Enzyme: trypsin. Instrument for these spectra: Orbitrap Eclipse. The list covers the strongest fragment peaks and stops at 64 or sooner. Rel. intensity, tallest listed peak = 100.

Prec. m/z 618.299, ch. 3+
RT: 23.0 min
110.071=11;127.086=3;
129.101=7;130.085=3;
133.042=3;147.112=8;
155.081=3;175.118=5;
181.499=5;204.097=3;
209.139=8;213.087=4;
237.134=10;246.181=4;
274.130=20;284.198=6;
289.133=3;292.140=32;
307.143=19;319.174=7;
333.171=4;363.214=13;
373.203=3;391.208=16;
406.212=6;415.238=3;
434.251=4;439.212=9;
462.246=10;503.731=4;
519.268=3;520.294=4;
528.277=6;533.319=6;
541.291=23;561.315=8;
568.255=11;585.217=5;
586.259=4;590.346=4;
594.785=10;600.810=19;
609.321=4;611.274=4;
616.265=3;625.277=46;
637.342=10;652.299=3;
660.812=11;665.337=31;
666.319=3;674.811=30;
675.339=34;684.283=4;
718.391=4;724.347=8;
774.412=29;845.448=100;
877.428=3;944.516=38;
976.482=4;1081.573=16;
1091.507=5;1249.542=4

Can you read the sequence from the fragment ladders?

The neutral mass of the precursor (m/z 618.299, 3+) is 1851.875 Da.

y ladder (C-terminus first), start = water + proton (19.018):
y1 147.112: +128.094 = K
y2 307.143: +160.031 = C(+57.02)
y3 406.212: +99.069 = V
y(n) 718.391: +312.179 = an unread stretch
y(n) 976.482: +258.091 = perhaps E + E
y(n) 1091.507: +115.025 = D
Difference between MH+ and the last y ion: 761.38 = an unread stretch

b series, read from the N-terminus, starting from a proton (1.007):
b(n) 528.277: +527.270 = an unread stretch
b(n) 665.337: +137.060 = H
b(n) 877.428: +212.091 = a gap that could be D + P
b(n) 1249.542: +372.114 = an unread stretch

From b 665.337, y 1091.507 and the neutral mass: 97.05 = P
From b 1249.542, y 718.391 and the neutral mass: 114.04 = N
From b 1249.542, y 406.212 and the neutral mass: 198.14 = perhaps V + V

Sequence with mass gaps: {527.270}HPD{258.091}N{198.14}VC[Carbamidomethyl]K.

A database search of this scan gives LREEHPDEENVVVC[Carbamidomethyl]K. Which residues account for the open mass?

527.270 = LREE (calculated 527.270)
258.091 = EE (calculated 258.085)
198.14 = VV (calculated 198.137)
The whole peptide comes to 1851.879 Da, against 1851.875 measured.

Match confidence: 99%
Marked peaks:
110.071  imm. H
127.086  b2-NH3++
129.101  y1-H2O
130.085  y1-NH3
133.042  imm. C(cam)
147.112  y1
289.133  y2-H2O
307.143  y2
333.171  b5++
406.212  y3
439.212  b7++
503.731  b8++
528.277  b4
568.255  b9++
585.217  int(PDEEN)
594.785  y10++
616.265  b10-H2O++
625.277  b10++
637.342  a5
665.337  b5
674.811  b11++
684.283  int(PDEENV)
718.391  y6
724.347  b12++
877.428  b7
976.482  y8
1091.507  y9
1249.542  b10